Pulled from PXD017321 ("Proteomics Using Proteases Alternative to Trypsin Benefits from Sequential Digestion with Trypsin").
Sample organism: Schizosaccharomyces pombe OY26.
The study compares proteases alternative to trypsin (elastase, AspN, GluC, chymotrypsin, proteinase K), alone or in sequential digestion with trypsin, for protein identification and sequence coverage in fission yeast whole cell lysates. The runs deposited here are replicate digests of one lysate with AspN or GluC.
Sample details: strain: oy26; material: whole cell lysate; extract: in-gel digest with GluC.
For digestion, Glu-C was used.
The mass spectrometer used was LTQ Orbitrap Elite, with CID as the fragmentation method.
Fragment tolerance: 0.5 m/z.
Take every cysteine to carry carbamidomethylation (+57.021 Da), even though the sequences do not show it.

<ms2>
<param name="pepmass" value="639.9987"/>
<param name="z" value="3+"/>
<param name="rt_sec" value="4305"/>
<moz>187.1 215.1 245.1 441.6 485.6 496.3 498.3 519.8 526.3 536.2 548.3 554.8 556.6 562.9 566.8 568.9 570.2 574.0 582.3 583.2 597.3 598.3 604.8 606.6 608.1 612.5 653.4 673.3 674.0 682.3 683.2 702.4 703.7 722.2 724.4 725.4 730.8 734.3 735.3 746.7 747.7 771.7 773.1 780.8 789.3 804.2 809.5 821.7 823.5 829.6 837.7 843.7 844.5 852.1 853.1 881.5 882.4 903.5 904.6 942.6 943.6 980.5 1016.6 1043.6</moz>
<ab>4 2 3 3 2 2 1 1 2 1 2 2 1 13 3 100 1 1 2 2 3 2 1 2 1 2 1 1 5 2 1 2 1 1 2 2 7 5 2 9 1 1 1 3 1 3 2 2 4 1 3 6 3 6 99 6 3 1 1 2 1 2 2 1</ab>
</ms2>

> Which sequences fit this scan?
TIPDKQLAAVFHTHGGPE (99%)

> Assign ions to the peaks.
  187.1 a2
  215.1 b2
  245.1 y2
  562.9 y16-H2O³⁺
  568.9 y16³⁺
  597.3 y6
  682.3 y13²⁺
  734.3 y7
  735.3 y7 isotope
  746.7 y14²⁺
  804.2 y15²⁺
  837.7 b16²⁺
  881.5 y8
  882.4 y8 isotope

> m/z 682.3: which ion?
m/z 682.3 corresponds to y13²⁺, i.e. the last 13 residues (QLAAVFHTHGGPE), charge 2+.

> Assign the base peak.
m/z 568.9 corresponds to y16³⁺, i.e. the last 16 residues (PDKQLAAVFHTHGGPE), charge 3+.

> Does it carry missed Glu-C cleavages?
Missed cleavages: none.